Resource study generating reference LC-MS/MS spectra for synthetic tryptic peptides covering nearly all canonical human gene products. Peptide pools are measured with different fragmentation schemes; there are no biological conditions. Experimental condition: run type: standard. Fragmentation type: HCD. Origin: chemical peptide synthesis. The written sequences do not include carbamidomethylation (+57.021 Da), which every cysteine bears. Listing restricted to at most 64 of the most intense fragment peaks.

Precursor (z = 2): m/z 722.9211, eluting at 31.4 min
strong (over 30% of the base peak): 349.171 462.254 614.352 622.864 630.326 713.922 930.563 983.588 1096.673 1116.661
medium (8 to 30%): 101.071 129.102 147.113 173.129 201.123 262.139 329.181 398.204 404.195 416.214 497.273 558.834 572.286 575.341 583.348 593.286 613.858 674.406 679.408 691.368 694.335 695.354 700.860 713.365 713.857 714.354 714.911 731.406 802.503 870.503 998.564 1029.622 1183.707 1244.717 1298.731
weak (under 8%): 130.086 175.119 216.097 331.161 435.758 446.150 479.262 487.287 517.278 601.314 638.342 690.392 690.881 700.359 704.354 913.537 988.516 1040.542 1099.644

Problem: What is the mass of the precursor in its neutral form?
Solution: Result 1443.828 Da; calc: (m/z − 1.00728) × 2.

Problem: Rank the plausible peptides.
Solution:
#1 SLQSVQKVIISDK (firm)

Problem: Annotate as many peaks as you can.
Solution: 101.07 [imm(Q)] | 129.10 [y1-H2O] | 130.09 [y1-NH3] | 147.11 [y1] | 173.13 [a2] | 201.12 [b2] | 216.10 [int QS] | 262.14 [y2] | 329.18 [b3] | 331.16 [y3-H2O] | 349.17 [y3] | 398.20 [b4-H2O] | 416.21 [b4] | 435.76 [b8++] | 462.25 [y4] | 497.27 [b5-H2O] | 558.83 [y10++] | 575.34 [y5] | 583.35 [b11-H2O++] | 613.86 [y11-H2O++] | 614.35 [y11-NH3++] | 622.86 [y11++] | 674.41 [y6] | 679.41 [y12++] | 713.92 [parent-H2O++] | 802.50 [y7] | 870.50 [b8] | 913.54 [y8-NH3] | 930.56 [y8] | 983.59 [b9] | 1029.62 [y9] | 1096.67 [b10] | 1099.64 [y10-NH3] | 1116.66 [y10] | 1183.71 [b11] | 1244.72 [y11] | 1298.73 [b12]